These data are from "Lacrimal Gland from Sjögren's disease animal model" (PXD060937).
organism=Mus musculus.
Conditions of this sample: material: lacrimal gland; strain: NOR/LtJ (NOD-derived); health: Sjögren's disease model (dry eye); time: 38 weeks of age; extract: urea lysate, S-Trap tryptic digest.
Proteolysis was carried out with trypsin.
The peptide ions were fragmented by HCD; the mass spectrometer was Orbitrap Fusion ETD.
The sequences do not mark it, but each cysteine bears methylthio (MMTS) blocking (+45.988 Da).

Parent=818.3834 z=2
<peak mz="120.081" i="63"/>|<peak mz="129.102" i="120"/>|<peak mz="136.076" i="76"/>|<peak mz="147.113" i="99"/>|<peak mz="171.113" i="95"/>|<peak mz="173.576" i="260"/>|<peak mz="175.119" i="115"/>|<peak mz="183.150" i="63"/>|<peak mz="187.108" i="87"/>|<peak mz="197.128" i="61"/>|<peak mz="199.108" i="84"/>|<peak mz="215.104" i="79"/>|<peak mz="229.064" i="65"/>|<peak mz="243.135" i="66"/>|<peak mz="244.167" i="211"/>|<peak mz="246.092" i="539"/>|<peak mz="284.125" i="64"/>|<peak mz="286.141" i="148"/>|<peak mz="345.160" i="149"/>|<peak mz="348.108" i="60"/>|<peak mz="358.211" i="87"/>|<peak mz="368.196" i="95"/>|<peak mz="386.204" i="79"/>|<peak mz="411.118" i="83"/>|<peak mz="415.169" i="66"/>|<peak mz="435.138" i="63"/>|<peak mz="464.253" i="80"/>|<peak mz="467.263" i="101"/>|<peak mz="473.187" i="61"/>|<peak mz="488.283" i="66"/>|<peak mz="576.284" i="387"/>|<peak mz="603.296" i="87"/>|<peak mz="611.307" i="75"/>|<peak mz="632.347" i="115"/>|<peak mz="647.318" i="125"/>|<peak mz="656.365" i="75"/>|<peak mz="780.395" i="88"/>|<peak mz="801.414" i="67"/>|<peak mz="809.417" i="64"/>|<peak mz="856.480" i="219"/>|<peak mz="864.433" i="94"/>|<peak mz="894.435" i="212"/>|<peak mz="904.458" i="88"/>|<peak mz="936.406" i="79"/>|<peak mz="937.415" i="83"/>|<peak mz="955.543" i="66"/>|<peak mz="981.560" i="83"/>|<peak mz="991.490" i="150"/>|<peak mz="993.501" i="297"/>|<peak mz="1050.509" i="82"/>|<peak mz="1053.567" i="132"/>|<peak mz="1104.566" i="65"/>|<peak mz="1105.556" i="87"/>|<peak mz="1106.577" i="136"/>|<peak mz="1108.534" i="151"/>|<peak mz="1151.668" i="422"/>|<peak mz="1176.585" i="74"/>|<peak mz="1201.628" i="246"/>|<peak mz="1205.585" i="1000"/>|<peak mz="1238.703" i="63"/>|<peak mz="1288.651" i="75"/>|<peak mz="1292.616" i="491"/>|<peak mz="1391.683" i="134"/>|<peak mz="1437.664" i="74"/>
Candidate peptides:
1. TPCSPLSGSLAPSNMK, 99%
Elemental formula: C67H114N18O23S3 | Calculated mass: 1634.7466 Da | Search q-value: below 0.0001 | Taxon: Mus musculus | Neutral mass: 1634.752 Da | Residues whose order the peaks leave open: T1-P2, G8-L10, P12-M15
Annotated peaks:
- 129.102: y1-H2O
- 147.113: y1
- 171.113: a2
- 199.108: b2
- 348.108: b3
- 435.138: b4
- 576.284: y5
- 647.318: y6
- 904.458: y9
- 991.490: y10
- 1104.566: y11
- 1201.628: y12
- 1288.651: y13
- 1437.664: y14
Likely co-fragmented peptide: MNVSPDVNYEELAR, 2+, precursor 818.89. Ions: y1 175.119, b2 246.092, b3 345.160, y4 488.283, y6 780.395, y7 894.435, y8 993.501, y9 1108.534, y10 1205.585, y11 1292.616, y12 1391.683